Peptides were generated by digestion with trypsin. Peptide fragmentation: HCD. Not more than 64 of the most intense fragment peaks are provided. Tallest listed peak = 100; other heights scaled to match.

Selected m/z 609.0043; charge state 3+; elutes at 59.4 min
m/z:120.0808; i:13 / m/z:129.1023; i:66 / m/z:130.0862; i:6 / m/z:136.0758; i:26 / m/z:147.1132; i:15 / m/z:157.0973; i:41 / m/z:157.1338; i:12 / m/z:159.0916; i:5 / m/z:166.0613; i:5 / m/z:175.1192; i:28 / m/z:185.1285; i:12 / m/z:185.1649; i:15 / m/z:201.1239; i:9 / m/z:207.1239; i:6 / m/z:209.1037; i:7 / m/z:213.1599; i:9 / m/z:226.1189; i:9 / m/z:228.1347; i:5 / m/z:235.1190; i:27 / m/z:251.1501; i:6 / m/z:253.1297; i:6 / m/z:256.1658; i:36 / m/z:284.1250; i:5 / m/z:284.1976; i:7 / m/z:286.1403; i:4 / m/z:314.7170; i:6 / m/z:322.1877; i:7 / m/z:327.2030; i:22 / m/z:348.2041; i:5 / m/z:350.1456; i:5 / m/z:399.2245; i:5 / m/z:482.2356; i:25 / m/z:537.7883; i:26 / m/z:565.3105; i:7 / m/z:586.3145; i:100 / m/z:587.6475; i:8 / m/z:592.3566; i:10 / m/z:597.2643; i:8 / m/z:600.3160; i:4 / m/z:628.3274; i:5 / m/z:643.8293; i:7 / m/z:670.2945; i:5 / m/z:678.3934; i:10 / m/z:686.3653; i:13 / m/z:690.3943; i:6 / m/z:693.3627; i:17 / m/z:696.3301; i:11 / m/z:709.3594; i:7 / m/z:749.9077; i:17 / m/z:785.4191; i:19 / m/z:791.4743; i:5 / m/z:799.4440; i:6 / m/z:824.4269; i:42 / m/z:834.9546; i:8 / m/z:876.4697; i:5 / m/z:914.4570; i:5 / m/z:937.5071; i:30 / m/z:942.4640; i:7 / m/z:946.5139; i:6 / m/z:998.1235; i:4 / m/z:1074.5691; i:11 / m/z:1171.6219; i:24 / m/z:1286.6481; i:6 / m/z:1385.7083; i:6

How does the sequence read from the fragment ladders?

Charge 3+ and m/z 609.0043 put the neutral mass of the precursor at 1823.991 Da.

The y ions, taken from the C-terminus, build up from water plus a proton (19.018):
y1 175.1192: +156.1014 = R
y ion 482.2356: +307.1164 = tentatively C(+57.02) + F, order unknown
y ion 597.2643: +115.0287 = D
y ion 696.3301: +99.0658 = V
y ion 824.4269: +128.0968 = K
y ion 937.5071: +113.0802 = L/I
y ion 1074.5691: +137.0620 = H
y ion 1171.6219: +97.0528 = P
y ion 1286.6481: +115.0262 = D
y ion 1385.7083: +99.0602 = V
Last y ion to whole peptide (MH+): 439.29 = a gap (residues unknown)

b ions in order from the N-terminus, measured from a proton (1.007):
b ion 157.0973: +156.0900 = tentatively R, or G + V, order unknown
b ion 256.1658: +99.0685 = V
b ion 327.2030: +71.0372 = A

Across the two ladders, b 327.2030 to the complement of y 1385.7083: 113.09 = L/I

Reading, N- to C-terminus: [156.0900]VALVDPHLKVD[307.1164]R (unresolved stretches are given as masses). L is written for L/I.

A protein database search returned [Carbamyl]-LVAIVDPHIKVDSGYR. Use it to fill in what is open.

156.0900: [Carbamyl]-L, 156.090 by calculation
307.1164: SGY, 307.117 by calculation
Calculated mass 1823.989 Da; observed 1823.991 Da.

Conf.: almost certain, 99%
Peak assignments: 175.1192 is y1, 482.2356 is y4, 597.2643 is y5, 696.3301 is y6, 824.4269 is y7, 937.5071 is y8, 1074.5691 is y9, 537.7883 is y9++, 1171.6219 is y10, 586.3145 is y10++, 1286.6481 is y11, 643.8293 is y11++, 1385.7083 is y12, 693.3627 is y12++, 749.9077 is y13++, 785.4191 is y14++, 834.9546 is y15++, 157.0973 is b1, 256.1658 is b2, 327.2030 is b3, 129.1023 is a1, 157.1338 is int AI-CO, 185.1285 is int AI, 185.1649 is int IV-CO, 207.1239 is int PH-CO, 213.1599 is int IV, 235.1190 is int PH, 251.1501 is int HI, 284.1976 is int VAI, 348.2041 is int PHI, 350.1456 is int DPH, 399.2245 is int AIVD, 690.3943 is int PHIKVD, 136.0758 is imm(Y)